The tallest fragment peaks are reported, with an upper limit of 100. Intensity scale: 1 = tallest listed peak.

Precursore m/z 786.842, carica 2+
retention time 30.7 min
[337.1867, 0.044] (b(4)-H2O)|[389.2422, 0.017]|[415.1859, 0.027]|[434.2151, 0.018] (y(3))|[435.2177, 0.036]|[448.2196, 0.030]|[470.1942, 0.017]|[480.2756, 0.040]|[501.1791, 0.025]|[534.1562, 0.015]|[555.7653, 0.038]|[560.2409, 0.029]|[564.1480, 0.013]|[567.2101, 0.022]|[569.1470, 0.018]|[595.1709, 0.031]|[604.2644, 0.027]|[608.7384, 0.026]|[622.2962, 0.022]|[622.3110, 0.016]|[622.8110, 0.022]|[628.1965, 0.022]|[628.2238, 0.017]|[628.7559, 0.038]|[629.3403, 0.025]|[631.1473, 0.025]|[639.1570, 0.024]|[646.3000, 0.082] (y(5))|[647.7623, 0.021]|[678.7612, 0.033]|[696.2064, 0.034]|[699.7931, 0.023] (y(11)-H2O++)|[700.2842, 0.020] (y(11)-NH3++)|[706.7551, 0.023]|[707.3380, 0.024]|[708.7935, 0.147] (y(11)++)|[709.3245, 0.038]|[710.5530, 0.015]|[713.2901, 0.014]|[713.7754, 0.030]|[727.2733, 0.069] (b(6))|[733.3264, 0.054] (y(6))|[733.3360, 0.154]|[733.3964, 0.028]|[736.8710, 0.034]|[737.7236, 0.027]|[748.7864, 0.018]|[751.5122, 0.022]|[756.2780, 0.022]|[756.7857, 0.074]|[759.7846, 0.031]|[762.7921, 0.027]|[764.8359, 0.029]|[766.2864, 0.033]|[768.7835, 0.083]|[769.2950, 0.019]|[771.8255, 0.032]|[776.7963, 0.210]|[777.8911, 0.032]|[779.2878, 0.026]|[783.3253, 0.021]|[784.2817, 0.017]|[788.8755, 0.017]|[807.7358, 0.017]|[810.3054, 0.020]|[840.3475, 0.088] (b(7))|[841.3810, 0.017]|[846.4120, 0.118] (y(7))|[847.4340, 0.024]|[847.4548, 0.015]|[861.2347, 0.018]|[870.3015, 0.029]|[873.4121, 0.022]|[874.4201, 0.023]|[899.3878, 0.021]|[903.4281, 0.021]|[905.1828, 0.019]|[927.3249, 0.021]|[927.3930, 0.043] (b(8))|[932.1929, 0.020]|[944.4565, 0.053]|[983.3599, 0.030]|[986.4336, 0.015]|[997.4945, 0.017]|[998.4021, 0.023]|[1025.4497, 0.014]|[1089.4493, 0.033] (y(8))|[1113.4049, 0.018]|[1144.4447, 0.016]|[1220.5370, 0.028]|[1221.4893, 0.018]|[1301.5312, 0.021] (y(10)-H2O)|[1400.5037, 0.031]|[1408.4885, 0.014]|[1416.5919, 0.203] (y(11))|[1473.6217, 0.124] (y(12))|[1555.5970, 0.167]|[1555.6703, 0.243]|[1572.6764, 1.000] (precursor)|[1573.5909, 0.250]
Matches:
1. VGPTEY[+79.9663]LSPDMQR (very high)
Mods: phosphorylation on Y6
Elemental formula: C64H102N17O25PS
Monoisotopic mass: 1571.6691 Da
Share of listed intensity explained: 41%
Taxon: Homo sapiens
Precursor neutral mass: 1571.669 Da
Order not shown by the fragments: P3-E5, P9-D10, M11-R13

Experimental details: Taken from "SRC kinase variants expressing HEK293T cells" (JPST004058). The sample was taken from Homo sapiens. Sample details: strain: HEK293T; material: cell lysate; extract: TiO2 phosphopeptide enrichment. Digestion of the proteins employed trypsin.